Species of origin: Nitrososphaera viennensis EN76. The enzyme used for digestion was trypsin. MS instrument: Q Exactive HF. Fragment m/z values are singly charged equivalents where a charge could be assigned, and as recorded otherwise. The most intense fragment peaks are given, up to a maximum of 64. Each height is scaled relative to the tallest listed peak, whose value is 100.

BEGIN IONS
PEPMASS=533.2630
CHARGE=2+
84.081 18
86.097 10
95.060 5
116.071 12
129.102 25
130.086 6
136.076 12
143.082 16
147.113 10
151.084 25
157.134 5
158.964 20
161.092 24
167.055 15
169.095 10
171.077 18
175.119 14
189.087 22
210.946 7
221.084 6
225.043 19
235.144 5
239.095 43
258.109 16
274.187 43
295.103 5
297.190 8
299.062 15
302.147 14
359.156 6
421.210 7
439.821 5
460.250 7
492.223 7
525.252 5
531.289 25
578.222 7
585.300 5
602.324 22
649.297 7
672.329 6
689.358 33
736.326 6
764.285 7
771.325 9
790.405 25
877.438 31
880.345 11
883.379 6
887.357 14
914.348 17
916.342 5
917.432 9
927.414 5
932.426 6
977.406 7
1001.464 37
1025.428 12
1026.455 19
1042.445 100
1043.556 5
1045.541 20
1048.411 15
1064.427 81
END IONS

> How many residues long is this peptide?
11 amino acid residues.

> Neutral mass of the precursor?
Multiplying (m/z − 1.00728) by 2 gives a neutral mass of 1064.511 Da.

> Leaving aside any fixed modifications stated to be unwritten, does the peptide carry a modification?
No.

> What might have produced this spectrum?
{"STSTSAAADVR": 0.99}

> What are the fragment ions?
175.119 is y1; 274.187 is y2; 460.250 is y4; 531.289 is y5; 602.324 is y6; 689.358 is y7; 790.405 is y8; 877.438 is y9; 189.087 is b2; 585.300 is y6-NH3; 672.329 is y7-NH3; 171.077 is b2-H2O; 258.109 is b3-H2O; 359.156 is b4-H2O; 161.092 is a2